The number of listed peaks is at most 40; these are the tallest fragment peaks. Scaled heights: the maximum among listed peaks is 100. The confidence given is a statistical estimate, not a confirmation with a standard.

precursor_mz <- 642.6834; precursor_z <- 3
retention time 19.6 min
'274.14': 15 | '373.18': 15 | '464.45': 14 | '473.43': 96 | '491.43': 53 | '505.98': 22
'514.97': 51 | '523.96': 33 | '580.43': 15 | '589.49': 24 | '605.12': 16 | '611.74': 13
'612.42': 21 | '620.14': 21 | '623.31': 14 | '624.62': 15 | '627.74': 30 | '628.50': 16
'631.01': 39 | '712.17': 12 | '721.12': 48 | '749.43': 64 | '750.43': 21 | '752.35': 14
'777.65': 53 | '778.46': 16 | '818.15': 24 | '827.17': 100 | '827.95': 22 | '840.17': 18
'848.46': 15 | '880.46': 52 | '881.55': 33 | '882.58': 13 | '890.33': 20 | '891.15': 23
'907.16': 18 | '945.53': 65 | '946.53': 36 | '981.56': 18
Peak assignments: y6 = 749.43, y7 = 848.46, y8 = 945.53, y8 2+ = 473.43, y9 2+ = 523.96, y12 2+ = 721.12, y13 2+ = 777.65, y14 2+ = 827.17, y15 2+ = 907.16, b2 = 274.14, b3 = 373.18, b5 = 623.31, b6 = 752.35, b7 = 880.46, b8 = 981.56, b8 2+ = 491.43, b10 2+ = 589.49, b14 2+ = 840.17, b15 2+ = 890.33, y8-H2O 2+ = 464.45, y14-H2O 2+ = 818.15, b10-H2O 2+ = 580.43, y6 isotope = 750.43, b7 isotope = 881.55, y8 isotope = 946.53
Putative peptide: LC[+57.0215]VLHEKTPVSEK[+58.0055]VTK
Estimated confidence: 0.70
Next best: none in contention
Neutral mass: 1925.028 Da

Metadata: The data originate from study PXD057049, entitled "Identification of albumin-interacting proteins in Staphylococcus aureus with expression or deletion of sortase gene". Material from Staphylococcus aureus was analysed. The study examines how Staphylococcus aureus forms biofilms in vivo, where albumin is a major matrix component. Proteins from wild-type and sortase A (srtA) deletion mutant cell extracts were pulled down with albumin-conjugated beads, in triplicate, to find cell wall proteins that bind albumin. Experimental condition: genotype: srtA deletion; treatment: albumin bait; extract: albumin pull-down. Digestion: trypsin. Instrument = LTQ Orbitrap Elite; fragmentation = CID. MS2 resolution: low (0.5 m/z tolerance).